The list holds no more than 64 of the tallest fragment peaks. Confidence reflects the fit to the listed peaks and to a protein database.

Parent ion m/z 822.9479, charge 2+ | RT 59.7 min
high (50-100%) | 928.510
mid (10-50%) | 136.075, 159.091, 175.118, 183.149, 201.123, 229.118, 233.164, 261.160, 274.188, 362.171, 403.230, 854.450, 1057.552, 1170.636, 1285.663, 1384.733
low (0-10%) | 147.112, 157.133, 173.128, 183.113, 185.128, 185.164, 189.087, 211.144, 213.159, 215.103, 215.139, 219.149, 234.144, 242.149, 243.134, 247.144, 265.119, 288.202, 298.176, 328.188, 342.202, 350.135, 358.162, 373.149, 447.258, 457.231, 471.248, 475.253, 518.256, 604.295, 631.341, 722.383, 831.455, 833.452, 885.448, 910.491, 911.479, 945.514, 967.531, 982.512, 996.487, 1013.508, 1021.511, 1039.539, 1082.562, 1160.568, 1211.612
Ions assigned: 175.118 (y1), 288.202 (y2), 631.341 (y5), 831.455 (y7), 928.510 (y8), 1057.552 (y9), 1170.636 (y10), 1285.663 (y11), 1384.733 (y12), 261.160 (b2), 475.253 (b4), 910.491 (y8-H2O), 911.479 (y8-NH3), 1039.539 (y9-H2O), 233.164 (a2), 447.258 (a4), 173.128 (internal TV-CO), 183.113 (internal TV-H2O), 201.123 (internal TV), 215.103 (internal VD), 215.139 (internal LE-CO), 219.149 (internal FV-CO), 229.118 (internal DL), 243.134 (internal LE), 247.144 (internal FV), 298.176 (internal PTV), 328.188 (internal VDL), 358.162 (internal DLE), 362.171 (internal FVD), 457.231 (internal VDLE)
Call: IFVDLEPTVVDEIR, 98%
Formula: C75H121N17O24 | Calculated monoisotopic mass: 1643.8770 Da | Precursor error: +2.6 ppm | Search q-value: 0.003 | Measured neutral mass: 1643.881 Da | Stretches of unproven order: I1-F2, T8-V9, V10-E12

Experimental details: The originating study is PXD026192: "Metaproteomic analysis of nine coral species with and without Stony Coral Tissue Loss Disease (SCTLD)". Metaproteomic survey of the coral holobiont in nine reef-building coral species sampled as apparently healthy colonies or colonies with Stony Coral Tissue Loss Disease (SCTLD), to find molecular traits of disease progression shared across species. The runs here cover six species. Conditions of this sample: organism: Meandrina meandrites; material: coral nubbin (tissue with skeleton). Enzyme: trypsin. The mass spectrometer used for acquisition was Orbitrap Fusion Lumos.